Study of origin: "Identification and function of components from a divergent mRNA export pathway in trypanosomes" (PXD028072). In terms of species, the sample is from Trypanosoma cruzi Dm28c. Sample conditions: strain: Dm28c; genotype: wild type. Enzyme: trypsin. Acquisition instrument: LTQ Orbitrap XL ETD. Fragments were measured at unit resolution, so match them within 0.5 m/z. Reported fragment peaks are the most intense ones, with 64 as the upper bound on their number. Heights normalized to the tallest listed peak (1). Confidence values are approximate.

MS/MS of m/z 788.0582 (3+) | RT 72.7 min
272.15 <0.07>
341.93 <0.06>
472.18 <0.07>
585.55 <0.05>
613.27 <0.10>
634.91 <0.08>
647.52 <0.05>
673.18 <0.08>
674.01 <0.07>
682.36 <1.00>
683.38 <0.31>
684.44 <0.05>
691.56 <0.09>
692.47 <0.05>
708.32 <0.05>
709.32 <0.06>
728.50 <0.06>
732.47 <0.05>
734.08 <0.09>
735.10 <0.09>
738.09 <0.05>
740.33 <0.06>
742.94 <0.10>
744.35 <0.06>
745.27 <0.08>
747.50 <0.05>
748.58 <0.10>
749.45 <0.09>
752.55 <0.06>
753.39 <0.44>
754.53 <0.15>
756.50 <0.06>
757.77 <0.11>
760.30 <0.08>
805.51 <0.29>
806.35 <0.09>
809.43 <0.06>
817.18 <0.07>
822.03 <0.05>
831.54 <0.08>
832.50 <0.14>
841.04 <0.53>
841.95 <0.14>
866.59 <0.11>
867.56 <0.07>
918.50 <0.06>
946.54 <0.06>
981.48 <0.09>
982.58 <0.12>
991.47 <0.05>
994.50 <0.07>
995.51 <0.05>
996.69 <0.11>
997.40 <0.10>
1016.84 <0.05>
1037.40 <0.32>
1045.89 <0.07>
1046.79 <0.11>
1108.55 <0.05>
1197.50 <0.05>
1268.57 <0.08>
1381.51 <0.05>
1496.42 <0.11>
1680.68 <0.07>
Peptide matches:
- ADSDTC[+57.0215]LSFAEAIDIAPITVPR: firm
Formula: C102H164N26O36S
Monoisotopic mass: 2361.1522 Da
Mass error: +0.2 ppm
Intensity explained: 56%
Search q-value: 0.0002
From protein: Flagellar attachment zone protein 1 conserved domain-containing protein (C4B63_49g71, A0A2V2V4Z1)
Position in protein: 319-340
Organism: Trypanosoma cruzi
Peak labels:
y6	682.36
b16++	841.04
y7	753.39
b20-H2O++	1037.40
b15++	805.51
y7 iso1	754.53
y8	866.59
b14	1496.42
b19++	996.69
b14++ or y14-NH3++	748.58
b9	997.40
y9	981.48
b13++	691.56
b7-H2O	745.27
b12++	634.91
b12	1268.57
y8 iso1	867.56
b20++	1045.89
b16	1680.68
y2	272.15
y6++	341.93
b13	1381.51
b11	1197.50